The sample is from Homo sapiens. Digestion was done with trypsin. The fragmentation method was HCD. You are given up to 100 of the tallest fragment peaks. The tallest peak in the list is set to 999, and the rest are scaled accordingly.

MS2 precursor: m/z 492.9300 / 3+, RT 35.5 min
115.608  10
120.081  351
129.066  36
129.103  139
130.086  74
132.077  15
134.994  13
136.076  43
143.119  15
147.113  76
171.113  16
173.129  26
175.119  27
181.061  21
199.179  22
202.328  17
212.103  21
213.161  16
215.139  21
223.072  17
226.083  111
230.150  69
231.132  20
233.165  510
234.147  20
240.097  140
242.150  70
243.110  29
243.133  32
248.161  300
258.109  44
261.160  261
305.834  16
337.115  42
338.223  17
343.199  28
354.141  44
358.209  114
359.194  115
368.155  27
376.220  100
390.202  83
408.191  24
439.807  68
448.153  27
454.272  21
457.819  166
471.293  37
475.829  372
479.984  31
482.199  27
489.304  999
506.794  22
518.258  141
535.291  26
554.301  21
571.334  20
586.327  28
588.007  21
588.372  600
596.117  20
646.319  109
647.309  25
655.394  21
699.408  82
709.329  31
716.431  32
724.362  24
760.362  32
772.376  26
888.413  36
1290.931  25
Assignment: FLEQQN[Deamidated]QVLQTK
Confidence: 0.45
Close rivals: FLEQQNQVLQTK with an M+1 precursor 0.25; FLEQQ[Deamidated]NQVLQTK 0.20; FLEQQNQ[Deamidated]VLQTK 0.05
Measured neutral mass: 1475.768 Da
Fragment ions (top candidate): 147.11 = y1; 248.16 = y2; 376.22 = y3; 489.30 = y4; 588.37 = y5; 716.43 = y6; 261.16 = b2; 390.20 = b3; 518.26 = b4; 646.32 = b5; 129.10 = y1-H2O; 130.09 = y1-NH3; 230.15 = y2-H2O; 231.13 = y2-NH3; 358.21 = y3-H2O; 359.19 = y3-NH3; 471.29 = y4-H2O; 699.41 = y6-NH3; 535.29 = y9-H2O^2; 233.17 = a2; 213.16 = internal VL; 215.14 = internal LE-CO; 240.10 = internal EQ-H2O; 242.15 = internal LQ; 243.13 = internal LE; 258.11 = internal EQ; 343.20 = internal LQT; 120.08 = immonium F